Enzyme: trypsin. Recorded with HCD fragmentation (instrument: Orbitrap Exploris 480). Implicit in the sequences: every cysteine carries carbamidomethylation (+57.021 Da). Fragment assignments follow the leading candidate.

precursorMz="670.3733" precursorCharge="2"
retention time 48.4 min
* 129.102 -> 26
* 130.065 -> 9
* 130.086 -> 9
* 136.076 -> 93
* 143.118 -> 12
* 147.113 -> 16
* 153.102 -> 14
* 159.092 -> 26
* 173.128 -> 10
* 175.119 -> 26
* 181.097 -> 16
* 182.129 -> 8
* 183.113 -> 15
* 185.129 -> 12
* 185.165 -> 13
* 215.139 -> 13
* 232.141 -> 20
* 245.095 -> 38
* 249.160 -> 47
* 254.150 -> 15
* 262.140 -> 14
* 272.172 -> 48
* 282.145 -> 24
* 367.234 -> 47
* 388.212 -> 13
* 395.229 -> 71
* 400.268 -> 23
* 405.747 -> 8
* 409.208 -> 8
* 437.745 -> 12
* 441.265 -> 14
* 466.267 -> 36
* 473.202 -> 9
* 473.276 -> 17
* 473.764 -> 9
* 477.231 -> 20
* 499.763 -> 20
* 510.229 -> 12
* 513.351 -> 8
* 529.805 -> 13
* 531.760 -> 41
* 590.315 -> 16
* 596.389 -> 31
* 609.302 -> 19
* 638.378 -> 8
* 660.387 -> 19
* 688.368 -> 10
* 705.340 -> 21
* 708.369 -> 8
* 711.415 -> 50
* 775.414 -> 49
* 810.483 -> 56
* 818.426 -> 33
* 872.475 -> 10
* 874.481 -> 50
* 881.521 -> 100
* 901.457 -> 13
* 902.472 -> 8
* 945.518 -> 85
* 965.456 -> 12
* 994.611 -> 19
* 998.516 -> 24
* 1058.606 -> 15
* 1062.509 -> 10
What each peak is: 881.521: y8-CH4SO, 945.518: y8, 395.229: b4, 810.483: y7-CH4SO, 711.415: y6-CH4SO, 874.481: y7, 775.414: y6, 272.172: y2, 367.234: a4, 466.267: b5, 596.389: y5-CH4SO, 175.119: y1, 282.145: b3, 400.268: y3, 994.611: y9-CH4SO, 660.387: y5, 254.150: a3, 1058.606: y9, 388.212: y6^2, 529.805: y9^2, 437.745: y7^2, 638.378: precursor-CH4SO^2, 513.351: y4, 405.747: y7-CH4SO^2
Top hit: [Gln->pyro-Glu]-QAVIAVDM[Oxidation]IKPR
Confidence: very strong
Error: -0.7 ppm
Bond coverage: 9 of 11
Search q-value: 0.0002
Probable co-eluting peptide: YLPM[Oxidation]IDISQDK (2+, m/z 669.83): 147.113: y1, 262.140: y2, 477.231: y4, 590.315: y5, 705.340: y6, 818.426: y7, 965.456: y8, 1062.509: y9